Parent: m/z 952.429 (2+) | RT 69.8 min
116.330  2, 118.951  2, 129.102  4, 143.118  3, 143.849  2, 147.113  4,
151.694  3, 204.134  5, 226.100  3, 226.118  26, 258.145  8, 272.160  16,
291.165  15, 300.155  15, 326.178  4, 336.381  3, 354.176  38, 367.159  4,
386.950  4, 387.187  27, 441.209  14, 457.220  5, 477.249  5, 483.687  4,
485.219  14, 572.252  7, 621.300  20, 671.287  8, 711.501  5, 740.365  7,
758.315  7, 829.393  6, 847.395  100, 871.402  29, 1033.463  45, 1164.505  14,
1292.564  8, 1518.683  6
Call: (+42.01)-SGISPQQMGEPEGSWSGK
Reliability: very strong
Other contenders: n/a
Calculated mass: 1902.8418 Da
Intensity explained: 87%
Backbone bonds with an ion: 11 of 17
Precursor neutral mass: 1902.843 Da
Order taken from the database: S1-I3, P5-Q6, G9-E10, P11-E12, G13-S14
Identified fragments: 129.102 (y1-H2O); 147.113 (y1); 204.134 (y2); 226.118 (int PQ); 258.145 (int GIS); 272.160 (a3); 291.165 (y3); 300.155 (b3); 354.176 (int PQQ); 387.187 (b4); 441.209 (int SPQQ); 477.249 (y4); 485.219 (int PQQM); 621.300 (y6); 671.287 (int PQQMGE); 740.365 (b7); 829.393 (y8-H2O); 847.395 (y8); 871.402 (b8); 1033.463 (y10); 1164.505 (y11); 1292.564 (y12)

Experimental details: The sample derives from Homo sapiens. The spectra were recorded with HCD fragmentation.